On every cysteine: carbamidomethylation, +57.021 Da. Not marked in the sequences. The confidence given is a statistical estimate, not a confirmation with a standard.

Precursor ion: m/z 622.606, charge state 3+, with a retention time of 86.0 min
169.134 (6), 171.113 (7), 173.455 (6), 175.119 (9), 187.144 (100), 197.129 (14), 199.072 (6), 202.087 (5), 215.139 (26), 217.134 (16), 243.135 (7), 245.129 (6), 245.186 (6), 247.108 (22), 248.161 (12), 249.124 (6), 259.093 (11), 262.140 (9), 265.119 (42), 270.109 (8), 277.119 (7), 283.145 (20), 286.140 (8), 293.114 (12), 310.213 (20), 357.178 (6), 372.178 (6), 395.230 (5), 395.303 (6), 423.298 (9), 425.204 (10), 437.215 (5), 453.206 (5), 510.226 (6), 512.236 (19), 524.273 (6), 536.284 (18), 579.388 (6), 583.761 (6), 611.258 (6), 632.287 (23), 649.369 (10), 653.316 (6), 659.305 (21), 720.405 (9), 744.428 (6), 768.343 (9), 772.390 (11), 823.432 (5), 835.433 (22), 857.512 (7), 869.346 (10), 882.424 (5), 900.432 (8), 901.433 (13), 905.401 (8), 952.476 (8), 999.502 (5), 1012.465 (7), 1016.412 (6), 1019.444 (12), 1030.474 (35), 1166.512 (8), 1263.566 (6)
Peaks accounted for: y2 +TK (248.161) | y3 +F (395.230) | y4 +E (524.273) | y5 +E (653.316) | y6 +D (768.343) | y7 +H (905.401) | y7²⁺ (453.206) | y8 +N (1019.444) | y8²⁺ (510.226) | y9 +F (1166.512) | y9²⁺ (583.761) | y10 +P (1263.566) | y10²⁺ (632.287) | b2 +EY (293.114) | a2 (265.119) | internal PFNHD (611.258)
Plausible peptides:
  EYFYPFNHDEEFTK [99%]
Molecular formula: C89H112N18O27
Backbone bonds with an ion: 10 of 13
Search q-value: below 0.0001
Source protein: Glycosyltransferase (HMPREF0397_0555, D5RBH0)
Measured neutral mass: 1864.796 Da
Order taken from the database: E1-Y2, F3-Y4, T13-K14

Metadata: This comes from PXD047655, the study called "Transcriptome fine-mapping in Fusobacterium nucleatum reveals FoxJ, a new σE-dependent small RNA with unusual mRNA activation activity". The sample originates from Fusobacterium nucleatum subsp. nucleatum ATCC 23726. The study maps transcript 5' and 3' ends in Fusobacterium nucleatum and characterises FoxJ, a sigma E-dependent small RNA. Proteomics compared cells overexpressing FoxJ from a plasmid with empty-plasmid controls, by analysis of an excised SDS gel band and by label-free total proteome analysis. The sample: strain: ATCC 23726; material: cells; genome: NZ_CP028109.1. Protein digestion was performed with trypsin. Tandem mass spectra were obtained on Orbitrap Fusion by means of HCD fragmentation.